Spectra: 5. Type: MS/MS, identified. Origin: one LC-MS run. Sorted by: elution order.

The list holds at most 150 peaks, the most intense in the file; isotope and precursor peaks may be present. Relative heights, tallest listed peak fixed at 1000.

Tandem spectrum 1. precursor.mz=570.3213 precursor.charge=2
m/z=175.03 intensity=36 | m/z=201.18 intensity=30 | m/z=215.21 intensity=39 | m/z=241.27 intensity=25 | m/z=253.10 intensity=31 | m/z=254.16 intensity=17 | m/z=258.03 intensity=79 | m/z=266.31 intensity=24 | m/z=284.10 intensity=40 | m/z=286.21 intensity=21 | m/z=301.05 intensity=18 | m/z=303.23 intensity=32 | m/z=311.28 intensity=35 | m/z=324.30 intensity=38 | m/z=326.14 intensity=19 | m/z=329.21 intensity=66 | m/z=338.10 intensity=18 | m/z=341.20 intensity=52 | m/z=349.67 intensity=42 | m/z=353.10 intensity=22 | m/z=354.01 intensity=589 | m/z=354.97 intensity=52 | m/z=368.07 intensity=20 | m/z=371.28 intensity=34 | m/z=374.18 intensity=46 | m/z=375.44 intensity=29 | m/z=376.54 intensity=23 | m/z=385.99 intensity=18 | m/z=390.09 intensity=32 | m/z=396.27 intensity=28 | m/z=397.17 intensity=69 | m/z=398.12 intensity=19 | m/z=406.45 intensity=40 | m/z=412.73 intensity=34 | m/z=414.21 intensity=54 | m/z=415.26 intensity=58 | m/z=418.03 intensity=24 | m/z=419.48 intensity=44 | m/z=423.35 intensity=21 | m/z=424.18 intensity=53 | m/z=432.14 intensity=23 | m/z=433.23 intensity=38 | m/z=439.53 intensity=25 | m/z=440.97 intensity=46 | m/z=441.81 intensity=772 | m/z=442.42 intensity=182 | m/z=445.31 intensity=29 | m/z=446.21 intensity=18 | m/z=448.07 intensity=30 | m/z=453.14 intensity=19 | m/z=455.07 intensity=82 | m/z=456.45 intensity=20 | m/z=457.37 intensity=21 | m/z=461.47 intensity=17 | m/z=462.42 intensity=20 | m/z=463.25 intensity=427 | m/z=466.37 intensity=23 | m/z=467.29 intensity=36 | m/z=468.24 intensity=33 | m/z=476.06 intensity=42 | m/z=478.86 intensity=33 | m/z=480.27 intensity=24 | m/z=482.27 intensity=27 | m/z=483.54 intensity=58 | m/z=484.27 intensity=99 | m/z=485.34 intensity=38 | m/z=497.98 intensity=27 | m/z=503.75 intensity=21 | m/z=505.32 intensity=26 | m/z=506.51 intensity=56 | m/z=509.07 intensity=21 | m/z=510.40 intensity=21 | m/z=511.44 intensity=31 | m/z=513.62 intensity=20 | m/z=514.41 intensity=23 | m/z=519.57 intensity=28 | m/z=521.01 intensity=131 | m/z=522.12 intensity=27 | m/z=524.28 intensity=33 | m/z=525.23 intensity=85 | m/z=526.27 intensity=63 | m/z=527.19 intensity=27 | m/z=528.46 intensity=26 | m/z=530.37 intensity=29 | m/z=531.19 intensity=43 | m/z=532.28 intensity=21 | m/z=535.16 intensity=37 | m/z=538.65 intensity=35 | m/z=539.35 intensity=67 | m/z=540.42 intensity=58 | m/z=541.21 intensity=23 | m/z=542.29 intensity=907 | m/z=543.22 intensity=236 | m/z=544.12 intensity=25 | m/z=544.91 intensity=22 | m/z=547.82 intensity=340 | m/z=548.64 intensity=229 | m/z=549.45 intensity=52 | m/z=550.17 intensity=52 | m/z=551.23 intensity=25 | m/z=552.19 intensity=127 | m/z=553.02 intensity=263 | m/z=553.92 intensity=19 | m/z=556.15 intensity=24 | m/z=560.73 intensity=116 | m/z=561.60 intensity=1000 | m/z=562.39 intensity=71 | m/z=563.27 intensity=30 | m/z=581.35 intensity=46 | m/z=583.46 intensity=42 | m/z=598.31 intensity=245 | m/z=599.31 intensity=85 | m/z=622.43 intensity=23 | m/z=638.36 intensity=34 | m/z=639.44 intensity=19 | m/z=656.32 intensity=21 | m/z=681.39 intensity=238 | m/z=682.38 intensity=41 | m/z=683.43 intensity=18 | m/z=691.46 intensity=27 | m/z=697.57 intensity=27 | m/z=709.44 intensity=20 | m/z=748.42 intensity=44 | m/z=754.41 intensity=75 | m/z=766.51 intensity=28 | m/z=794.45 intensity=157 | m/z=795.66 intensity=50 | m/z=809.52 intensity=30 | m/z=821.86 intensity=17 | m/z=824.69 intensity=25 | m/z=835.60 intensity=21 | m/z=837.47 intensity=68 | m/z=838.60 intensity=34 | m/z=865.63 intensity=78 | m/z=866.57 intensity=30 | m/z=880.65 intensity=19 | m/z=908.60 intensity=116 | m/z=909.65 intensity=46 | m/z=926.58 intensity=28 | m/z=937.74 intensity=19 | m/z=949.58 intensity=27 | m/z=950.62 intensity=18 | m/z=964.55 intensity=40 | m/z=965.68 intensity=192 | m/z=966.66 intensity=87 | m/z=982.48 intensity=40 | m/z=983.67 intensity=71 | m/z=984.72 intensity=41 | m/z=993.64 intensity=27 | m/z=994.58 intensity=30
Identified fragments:
175.03: y1
303.23: y3
374.18: y4
445.31: y5
542.29: y6
441.81: y9++
258.03: b3
329.21: b4
598.31: b6
766.51: b8
837.47: b9
908.60: b10
455.07: b10++
965.68: b11
525.23: y6-NH3
681.39: y7-NH3
794.45: y8-NH3
424.18: b5-H2O
748.42: b8-H2O
561.60: p-H2O++
543.22: y6 isotope
599.31: b6 isotope
682.38: y7-NH3 isotope
838.60: b9 isotope
909.65: b10 isotope
966.66: b11 isotope
Proposed peptides: {"AGEALRPAAAGR": "99%"}
Modified residues: none; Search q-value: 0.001; Measured neutral mass: 1138.628 Da; Stretches of unproven order: A1-E3, L5-R6

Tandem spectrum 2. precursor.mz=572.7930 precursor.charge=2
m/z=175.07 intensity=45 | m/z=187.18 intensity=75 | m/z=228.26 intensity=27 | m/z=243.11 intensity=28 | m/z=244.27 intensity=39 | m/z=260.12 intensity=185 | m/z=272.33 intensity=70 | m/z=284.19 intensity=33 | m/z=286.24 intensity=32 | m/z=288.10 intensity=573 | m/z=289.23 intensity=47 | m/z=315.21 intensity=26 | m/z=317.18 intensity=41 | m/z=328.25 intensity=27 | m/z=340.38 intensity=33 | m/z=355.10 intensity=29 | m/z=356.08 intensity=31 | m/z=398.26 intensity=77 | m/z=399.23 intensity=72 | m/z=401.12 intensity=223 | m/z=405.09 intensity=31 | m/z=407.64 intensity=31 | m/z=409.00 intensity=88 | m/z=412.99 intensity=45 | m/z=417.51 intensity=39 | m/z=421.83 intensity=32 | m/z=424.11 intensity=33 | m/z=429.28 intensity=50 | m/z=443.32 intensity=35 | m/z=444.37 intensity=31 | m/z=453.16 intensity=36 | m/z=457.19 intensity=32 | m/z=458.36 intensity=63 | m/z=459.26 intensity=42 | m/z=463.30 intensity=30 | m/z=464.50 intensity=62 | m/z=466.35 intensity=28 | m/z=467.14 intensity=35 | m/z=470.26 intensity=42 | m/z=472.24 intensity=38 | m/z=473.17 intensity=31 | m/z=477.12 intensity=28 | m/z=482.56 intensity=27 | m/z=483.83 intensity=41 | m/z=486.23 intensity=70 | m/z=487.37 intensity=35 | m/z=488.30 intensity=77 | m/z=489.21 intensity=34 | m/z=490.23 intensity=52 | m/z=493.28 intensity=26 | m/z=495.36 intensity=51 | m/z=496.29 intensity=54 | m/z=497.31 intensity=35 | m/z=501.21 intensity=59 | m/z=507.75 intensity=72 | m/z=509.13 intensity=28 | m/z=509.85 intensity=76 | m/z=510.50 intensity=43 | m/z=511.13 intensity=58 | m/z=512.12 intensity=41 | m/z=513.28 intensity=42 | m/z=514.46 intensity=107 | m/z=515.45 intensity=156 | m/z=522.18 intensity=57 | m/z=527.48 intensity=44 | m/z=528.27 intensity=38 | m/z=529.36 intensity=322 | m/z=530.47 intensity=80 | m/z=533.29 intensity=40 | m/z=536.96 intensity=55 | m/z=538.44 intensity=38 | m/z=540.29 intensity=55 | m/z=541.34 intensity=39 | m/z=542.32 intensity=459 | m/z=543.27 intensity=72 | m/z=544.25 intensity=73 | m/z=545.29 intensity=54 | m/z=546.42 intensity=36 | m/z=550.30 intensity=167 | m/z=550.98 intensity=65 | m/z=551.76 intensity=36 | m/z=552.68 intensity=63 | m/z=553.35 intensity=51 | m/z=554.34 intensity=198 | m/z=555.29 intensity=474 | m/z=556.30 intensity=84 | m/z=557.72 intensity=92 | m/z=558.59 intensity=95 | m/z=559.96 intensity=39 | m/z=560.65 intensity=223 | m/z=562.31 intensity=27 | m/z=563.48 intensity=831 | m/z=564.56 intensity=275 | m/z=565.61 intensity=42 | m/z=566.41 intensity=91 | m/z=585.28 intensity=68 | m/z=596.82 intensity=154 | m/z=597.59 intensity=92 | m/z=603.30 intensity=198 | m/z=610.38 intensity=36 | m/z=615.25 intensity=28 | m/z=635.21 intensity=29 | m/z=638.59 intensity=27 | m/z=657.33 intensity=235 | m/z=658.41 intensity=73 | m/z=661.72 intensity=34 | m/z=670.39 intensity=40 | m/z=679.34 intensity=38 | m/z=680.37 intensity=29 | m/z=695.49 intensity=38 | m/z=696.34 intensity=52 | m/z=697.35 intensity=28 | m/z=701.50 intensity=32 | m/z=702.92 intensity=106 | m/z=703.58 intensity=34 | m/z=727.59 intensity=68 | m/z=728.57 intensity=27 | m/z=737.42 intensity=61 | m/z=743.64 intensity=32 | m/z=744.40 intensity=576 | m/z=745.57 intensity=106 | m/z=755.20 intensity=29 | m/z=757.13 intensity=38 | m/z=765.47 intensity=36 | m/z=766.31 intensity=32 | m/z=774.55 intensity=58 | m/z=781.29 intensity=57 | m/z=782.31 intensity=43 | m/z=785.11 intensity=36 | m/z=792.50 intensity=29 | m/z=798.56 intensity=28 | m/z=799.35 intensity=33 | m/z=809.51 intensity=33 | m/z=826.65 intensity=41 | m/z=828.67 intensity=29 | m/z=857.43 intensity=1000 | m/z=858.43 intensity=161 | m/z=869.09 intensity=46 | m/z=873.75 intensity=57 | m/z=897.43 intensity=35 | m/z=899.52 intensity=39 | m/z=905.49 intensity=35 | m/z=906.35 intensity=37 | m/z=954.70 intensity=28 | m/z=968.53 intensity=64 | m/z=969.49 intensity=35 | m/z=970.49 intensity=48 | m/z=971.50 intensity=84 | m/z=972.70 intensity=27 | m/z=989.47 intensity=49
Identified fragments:
175.07: y1
317.18: y3
542.32: y5
657.33: y6
744.40: y7
857.43: y8
288.10: b2
401.12: b3
488.30: b4
603.30: b5
899.52: b8
970.49: b9
470.26: b4-H2O
585.28: b5-H2O
260.12: a2
563.48: p-H2O++
489.21: b4 isotope
543.27: y5 isotope
658.41: y6 isotope
745.57: y7 isotope
858.43: y8 isotope
Proposed peptides: {"TWLSDPQAAR": "99%"}
Modified residues: none; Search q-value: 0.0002; Protein match: 3-deoxy-D-manno-octulosonic acid transferase (BAE27_07930, A0A1E7YZR7); Measured neutral mass: 1143.571 Da; Stretches of unproven order: T1-W2, P6-Q7

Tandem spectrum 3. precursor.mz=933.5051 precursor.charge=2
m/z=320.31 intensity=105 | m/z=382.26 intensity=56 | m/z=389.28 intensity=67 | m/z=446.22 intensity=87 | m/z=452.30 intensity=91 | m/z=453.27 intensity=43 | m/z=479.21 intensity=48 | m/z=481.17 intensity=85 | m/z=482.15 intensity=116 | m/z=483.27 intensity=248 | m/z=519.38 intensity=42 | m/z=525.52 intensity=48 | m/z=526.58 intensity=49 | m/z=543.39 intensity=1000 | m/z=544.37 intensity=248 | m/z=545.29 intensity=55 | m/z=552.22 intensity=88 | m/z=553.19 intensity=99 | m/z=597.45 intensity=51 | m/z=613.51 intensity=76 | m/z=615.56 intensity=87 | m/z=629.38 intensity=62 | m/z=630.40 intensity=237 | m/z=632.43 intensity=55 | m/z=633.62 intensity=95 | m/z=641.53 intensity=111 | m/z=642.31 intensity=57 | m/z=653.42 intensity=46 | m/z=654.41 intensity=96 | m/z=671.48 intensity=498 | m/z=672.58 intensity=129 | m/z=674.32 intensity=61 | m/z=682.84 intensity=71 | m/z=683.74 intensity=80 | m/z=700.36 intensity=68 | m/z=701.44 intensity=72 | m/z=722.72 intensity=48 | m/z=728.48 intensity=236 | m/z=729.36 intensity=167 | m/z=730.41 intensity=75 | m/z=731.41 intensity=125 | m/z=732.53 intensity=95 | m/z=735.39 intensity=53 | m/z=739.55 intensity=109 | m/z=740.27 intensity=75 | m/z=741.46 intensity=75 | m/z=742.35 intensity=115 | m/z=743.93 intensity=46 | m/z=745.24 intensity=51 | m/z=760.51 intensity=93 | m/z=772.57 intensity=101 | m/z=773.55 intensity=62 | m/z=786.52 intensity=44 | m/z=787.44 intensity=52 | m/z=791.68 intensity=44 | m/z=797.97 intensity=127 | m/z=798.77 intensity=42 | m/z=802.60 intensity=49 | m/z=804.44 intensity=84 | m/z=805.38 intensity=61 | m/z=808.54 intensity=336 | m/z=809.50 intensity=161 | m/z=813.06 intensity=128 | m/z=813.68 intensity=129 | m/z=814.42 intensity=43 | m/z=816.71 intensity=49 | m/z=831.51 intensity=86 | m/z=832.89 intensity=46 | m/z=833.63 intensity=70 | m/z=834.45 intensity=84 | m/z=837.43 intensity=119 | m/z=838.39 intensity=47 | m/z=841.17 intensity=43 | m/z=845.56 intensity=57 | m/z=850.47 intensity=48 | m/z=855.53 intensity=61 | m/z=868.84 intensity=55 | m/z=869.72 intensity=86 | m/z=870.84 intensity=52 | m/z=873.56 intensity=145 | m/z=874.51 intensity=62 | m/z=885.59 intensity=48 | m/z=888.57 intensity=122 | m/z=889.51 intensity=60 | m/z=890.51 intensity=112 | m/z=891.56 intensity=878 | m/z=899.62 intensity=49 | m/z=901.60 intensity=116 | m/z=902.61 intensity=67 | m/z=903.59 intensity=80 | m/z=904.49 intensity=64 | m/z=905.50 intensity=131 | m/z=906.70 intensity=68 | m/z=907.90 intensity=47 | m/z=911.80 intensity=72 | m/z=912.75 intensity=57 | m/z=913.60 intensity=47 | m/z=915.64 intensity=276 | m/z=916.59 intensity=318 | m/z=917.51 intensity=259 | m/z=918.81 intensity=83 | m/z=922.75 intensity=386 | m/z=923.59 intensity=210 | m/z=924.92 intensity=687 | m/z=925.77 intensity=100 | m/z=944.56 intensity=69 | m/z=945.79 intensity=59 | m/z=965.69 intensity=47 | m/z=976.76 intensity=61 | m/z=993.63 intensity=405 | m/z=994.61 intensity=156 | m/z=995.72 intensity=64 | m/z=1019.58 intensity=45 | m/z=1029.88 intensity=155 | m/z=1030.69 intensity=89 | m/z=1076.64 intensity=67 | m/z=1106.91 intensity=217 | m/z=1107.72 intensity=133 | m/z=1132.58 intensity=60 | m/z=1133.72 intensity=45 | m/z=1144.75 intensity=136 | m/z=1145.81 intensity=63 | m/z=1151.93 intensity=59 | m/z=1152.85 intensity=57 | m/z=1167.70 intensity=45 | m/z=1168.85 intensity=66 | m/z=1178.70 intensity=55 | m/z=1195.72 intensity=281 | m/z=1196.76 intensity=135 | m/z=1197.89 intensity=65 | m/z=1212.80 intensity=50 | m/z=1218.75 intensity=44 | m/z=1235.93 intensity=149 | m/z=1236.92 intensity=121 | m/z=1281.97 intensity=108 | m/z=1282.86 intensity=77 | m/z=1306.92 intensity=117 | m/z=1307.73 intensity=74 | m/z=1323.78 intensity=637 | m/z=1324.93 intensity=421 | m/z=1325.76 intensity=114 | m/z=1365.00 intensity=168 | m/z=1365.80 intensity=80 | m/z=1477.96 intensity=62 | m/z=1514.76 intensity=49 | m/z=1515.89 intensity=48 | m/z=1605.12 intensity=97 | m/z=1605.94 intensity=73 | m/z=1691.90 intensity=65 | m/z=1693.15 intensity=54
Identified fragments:
446.22: y4
543.39: y5
671.48: y6
808.54: y7
922.75: y8
993.63: y9
1477.96: y13
739.55: y13++
813.06: y14++
869.72: y15++
389.28: b4
760.51: b7
873.56: b8
944.56: b9
1195.72: b11
1323.78: b12
1691.90: b16
654.41: y6-NH3
1218.75: y11-NH3
613.51: b6-H2O
855.53: b8-H2O
1178.70: b11-NH3
845.56: a8
916.59: a9
1167.70: a11
924.92: p-H2O++
544.37: y5 isotope
672.58: y6 isotope
809.50: y7 isotope
874.51: b8 isotope
923.59: y8 isotope
994.61: y9 isotope
1196.76: b11 isotope
1324.93: b12 isotope
Proposed peptides: {"AGIFLEELANHQPALSR": "99%"}
Modified residues: none; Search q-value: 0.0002; Protein match: mannose-1-phosphate guanylyltransferase (BAE30_01215, A0A1E7Z2U2); Measured neutral mass: 1864.996 Da; Stretches of unproven order: A1-G2, L5-E7, A14-S16

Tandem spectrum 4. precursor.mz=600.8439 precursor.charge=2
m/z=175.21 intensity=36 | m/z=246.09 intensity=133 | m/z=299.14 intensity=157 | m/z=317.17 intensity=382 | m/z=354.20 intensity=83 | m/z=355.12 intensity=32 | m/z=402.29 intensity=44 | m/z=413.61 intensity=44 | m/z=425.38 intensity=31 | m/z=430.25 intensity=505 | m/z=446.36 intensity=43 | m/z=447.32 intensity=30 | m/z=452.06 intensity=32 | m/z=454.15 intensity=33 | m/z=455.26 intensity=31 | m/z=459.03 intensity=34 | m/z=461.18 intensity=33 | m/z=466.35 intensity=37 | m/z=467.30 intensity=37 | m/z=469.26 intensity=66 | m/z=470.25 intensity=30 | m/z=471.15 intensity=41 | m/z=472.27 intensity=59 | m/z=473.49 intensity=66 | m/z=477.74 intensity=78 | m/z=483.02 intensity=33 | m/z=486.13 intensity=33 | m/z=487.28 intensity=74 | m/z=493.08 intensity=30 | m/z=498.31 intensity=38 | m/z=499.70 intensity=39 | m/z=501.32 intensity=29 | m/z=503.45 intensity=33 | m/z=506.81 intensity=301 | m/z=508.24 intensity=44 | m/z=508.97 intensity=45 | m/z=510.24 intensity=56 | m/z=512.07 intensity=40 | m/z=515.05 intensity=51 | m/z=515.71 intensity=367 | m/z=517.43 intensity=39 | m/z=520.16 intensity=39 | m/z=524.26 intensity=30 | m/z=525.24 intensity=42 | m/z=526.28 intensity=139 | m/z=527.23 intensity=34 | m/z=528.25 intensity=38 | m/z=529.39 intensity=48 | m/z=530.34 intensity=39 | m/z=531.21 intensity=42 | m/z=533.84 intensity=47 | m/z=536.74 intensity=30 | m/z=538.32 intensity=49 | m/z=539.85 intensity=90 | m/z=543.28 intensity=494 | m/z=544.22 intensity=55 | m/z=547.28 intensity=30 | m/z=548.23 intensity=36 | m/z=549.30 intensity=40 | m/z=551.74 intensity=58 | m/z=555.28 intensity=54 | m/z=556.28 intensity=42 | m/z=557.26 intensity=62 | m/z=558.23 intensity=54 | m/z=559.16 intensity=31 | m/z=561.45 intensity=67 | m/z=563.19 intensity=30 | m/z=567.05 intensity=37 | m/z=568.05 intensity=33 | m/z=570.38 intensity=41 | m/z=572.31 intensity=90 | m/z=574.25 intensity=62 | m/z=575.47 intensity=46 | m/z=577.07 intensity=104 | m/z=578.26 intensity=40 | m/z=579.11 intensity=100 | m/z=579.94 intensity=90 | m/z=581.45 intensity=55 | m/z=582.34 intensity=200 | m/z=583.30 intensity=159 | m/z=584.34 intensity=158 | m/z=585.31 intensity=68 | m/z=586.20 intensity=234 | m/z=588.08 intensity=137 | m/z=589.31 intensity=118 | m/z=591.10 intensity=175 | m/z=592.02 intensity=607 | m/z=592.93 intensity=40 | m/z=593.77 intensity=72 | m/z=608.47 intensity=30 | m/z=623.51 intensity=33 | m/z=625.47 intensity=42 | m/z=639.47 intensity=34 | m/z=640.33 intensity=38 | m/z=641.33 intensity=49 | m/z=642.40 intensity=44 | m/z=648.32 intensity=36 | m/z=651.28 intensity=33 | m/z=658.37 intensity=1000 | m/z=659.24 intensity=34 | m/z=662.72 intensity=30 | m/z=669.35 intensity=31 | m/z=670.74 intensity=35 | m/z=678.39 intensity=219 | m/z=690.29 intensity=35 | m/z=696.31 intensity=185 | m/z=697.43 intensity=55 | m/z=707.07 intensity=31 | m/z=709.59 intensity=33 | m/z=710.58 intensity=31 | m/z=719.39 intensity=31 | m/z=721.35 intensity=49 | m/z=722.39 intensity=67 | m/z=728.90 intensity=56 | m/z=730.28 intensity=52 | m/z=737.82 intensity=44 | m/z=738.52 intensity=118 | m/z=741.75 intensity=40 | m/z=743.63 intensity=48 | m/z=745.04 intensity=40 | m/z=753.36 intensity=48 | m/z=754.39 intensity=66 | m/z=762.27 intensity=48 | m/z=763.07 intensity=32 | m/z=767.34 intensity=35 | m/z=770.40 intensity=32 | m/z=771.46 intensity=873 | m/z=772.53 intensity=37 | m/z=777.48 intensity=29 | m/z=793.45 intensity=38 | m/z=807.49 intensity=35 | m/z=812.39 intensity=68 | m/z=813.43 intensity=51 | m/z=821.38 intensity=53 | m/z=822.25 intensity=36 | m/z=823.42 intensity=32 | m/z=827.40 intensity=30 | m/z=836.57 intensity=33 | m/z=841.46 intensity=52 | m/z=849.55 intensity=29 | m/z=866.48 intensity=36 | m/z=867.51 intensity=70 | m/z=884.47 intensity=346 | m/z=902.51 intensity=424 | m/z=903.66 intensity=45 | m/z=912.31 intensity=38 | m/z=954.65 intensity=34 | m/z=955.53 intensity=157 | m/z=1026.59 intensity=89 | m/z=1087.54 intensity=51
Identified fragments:
246.09: y2
317.17: y3
430.25: y4
658.37: y6
771.46: y7
902.51: y8
515.71: y9++
1087.54: y10
299.14: b3
884.47: b8
955.53: b9
1026.59: b10
506.81: y9-H2O++
866.48: b8-H2O
526.28: b5-NH3 or y5-NH3
543.28: y5 or b5
592.02: p-H2O++
659.24: y6 isotope
772.53: y7 isotope
903.66: y8 isotope
Proposed peptides: {"LGQMLDLLAAR": "99%"}
Modified residues: none; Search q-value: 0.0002; Protein match: Nucleotide-binding protein BAE27_10585 (BAE27_10585, A0A1E7YLL1); Measured neutral mass: 1199.673 Da; Stretches of unproven order: D6-L7

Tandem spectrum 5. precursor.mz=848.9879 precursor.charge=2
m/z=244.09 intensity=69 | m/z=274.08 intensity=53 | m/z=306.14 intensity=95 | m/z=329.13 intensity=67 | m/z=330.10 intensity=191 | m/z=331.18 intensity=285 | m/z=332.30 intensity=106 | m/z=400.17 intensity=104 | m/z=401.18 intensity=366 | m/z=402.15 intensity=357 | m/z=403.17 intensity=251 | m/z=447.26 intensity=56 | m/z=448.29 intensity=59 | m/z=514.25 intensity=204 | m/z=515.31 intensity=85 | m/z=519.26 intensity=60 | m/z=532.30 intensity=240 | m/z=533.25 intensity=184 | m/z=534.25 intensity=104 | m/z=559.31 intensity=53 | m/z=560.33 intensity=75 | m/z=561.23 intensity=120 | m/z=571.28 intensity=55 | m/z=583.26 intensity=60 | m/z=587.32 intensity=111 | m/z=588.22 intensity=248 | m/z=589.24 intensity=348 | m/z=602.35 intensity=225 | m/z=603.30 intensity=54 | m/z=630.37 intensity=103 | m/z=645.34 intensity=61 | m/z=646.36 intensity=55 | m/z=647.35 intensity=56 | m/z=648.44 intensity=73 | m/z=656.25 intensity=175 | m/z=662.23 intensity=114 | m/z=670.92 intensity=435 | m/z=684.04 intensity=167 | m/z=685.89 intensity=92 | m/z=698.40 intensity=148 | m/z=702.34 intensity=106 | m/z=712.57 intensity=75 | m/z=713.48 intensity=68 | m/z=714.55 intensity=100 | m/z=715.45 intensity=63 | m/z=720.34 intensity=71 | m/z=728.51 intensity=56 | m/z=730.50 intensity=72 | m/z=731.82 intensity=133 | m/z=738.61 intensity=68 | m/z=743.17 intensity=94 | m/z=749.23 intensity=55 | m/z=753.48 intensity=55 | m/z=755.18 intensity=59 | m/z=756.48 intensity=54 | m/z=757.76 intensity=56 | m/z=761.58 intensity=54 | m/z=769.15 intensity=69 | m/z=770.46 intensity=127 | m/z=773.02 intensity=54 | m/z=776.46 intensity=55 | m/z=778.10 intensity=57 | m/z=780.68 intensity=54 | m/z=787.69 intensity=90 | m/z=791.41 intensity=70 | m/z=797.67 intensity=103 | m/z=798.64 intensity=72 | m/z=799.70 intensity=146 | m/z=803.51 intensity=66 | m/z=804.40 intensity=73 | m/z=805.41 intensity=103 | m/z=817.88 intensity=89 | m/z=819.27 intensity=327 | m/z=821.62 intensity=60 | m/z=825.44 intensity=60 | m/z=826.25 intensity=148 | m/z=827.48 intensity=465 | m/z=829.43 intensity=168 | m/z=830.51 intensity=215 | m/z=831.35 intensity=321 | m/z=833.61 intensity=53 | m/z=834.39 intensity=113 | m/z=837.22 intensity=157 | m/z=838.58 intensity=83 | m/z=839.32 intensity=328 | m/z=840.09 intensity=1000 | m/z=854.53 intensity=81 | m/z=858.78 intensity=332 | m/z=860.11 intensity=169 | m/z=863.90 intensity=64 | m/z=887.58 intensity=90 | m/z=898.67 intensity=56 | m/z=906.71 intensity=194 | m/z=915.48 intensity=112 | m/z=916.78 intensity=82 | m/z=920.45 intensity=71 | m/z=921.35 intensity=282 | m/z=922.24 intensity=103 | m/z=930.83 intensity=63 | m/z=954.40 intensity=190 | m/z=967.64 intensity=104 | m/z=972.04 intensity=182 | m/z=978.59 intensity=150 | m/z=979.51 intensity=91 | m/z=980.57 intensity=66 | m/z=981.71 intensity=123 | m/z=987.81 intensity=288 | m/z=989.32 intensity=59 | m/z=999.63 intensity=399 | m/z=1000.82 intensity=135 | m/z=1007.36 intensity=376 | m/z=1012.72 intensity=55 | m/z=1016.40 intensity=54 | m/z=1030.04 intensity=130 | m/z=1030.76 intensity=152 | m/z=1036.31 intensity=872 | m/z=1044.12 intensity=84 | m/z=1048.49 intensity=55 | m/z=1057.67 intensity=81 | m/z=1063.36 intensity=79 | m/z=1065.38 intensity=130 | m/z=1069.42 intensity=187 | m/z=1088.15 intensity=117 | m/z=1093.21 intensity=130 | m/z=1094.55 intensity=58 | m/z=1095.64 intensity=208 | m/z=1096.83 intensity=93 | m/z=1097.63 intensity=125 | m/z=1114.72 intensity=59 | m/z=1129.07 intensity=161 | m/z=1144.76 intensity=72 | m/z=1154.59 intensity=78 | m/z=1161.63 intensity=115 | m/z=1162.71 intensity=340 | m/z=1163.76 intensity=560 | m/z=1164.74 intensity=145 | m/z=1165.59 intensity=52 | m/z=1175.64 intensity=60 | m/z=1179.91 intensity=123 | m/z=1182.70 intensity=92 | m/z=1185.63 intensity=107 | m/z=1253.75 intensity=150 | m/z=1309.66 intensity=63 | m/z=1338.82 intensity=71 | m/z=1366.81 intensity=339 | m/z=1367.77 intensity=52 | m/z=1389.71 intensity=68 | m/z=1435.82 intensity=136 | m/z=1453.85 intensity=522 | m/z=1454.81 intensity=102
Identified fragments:
244.09: y2
331.18: y3
515.31: y5
602.35: y6
730.50: y7
999.63: y9
1114.72: y10
670.92: y12++
728.51: y13++
778.10: y14++
698.40: b7
854.53: b8
967.64: b9
1095.64: b10
1182.70: b11
1253.75: b12
1366.81: b13
1453.85: b14
825.44: y8-H2O
1097.63: y10-NH3
1435.82: b14-H2O
329.13: a4
1338.82: a13
840.09: p-H2O++
603.30: y6 isotope
1000.82: y9 isotope
1096.83: b10 isotope
1367.77: b13 isotope
1454.81: b14 isotope
Proposed peptides: {"AAVDILDRLQSALSPK": "99%"}
Modified residues: none; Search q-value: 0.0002; Protein match: Outer membrane protein assembly factor BamC (BAE27_00715, A0A1E7YVW8); Measured neutral mass: 1695.961 Da; Stretches of unproven order: P15-K16

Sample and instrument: The sample was taken from Acidithiobacillus caldus. Reference proteome of the acidophilic sulfur-oxidising bacterium Acidithiobacillus caldus grown axenically in continuous culture, part of a biomining project studying planktonic and biofilm cells of single and mixed acidophile cultures on chalcopyrite. Recorded for this sample: strain: DSM 8584; genome: GCF_000175575.2; setting: axenic continuous culture, 38 °C; medium: Mackintosh basal salt medium with 5 mM potassium tetrathionate, pH 2.0. Protease used: trypsin. Fragmentation by CID; spectra measured on LTQ Orbitrap Elite. Fragments were measured at unit resolution, so match them within 0.5 m/z.